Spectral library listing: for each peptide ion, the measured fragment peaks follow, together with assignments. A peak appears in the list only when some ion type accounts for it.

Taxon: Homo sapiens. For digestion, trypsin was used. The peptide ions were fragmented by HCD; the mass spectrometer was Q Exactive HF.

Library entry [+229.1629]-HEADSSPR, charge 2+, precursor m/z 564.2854
110.071 2120 = immonium H
112.087 1336 = immonium R-NH3
158.092 2009 = y1-NH3+
175.119 3828 = y1+
230.170 10000 = tag ion
255.145 5298 = y2-NH3+
272.171 1276 = y2+
339.234 1098 = a1+
341.671 1396 = b4++
367.229 2188 = b1+
446.235 8925 = y4+
496.271 1825 = b2+
567.307 934 = b3+
632.299 1180 = y6+
682.335 5317 = b4+
761.340 1951 = y7+
838.391 1006 = b6-H2O+
Probability: 99%

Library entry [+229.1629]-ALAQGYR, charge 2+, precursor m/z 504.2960
112.087 1003 = immonium R-NH3
136.076 6299 = immonium Y
157.108 369 = y1-H2O+
157.133 321 = LA-CO internal
158.092 2488 = y1-NH3+
175.119 5034 = y1+
185.128 551 = LA internal
193.097 1436 = GY-CO internal
200.103 472 = AQ internal
221.092 488 = GY internal
230.170 10000 = tag ion
257.124 435 = AQG internal
273.212 1816 = a1+
301.207 3579 = b1+
321.156 934 = y2-NH3+
338.182 356 = y2+
378.177 1107 = y3-NH3+
386.296 862 = a2+
395.204 528 = y3+
414.291 3633 = b2+
457.333 378 = a3+
485.328 3760 = b3+
506.235 455 = y4-NH3+
585.392 484 = a4+
594.299 794 = y5+
613.387 1810 = b4+
653.382 547 = b5-NH3+
670.408 2517 = b5+
707.383 1208 = y6+
Probability: 99%

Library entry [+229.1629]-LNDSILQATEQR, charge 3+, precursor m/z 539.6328
158.092 800 = y1-NH3+
175.119 2035 = y1+
230.170 7168 = tag ion
231.098 372 = TE internal
242.150 716 = LQ internal
286.151 989 = y2-NH3+
303.177 3611 = y2+
315.259 1809 = a1+
343.254 2756 = b1+
357.680 413 = y6-H2O++
432.220 644 = y3+
457.297 1707 = b2+
533.268 1486 = y4+
572.324 9766 = b3+
586.295 413 = y5-H2O+
604.305 3621 = y5+
631.361 1174 = a4+
641.346 2771 = b4-H2O+
659.356 10000 = b4+
714.353 851 = y6-H2O+
715.335 1416 = y6-NH3+
732.363 2450 = y6+
744.445 2695 = a5+
754.429 600 = b5-H2O+
772.440 3606 = b5+
845.448 1512 = y7+
885.525 611 = b6+
Probability: 99%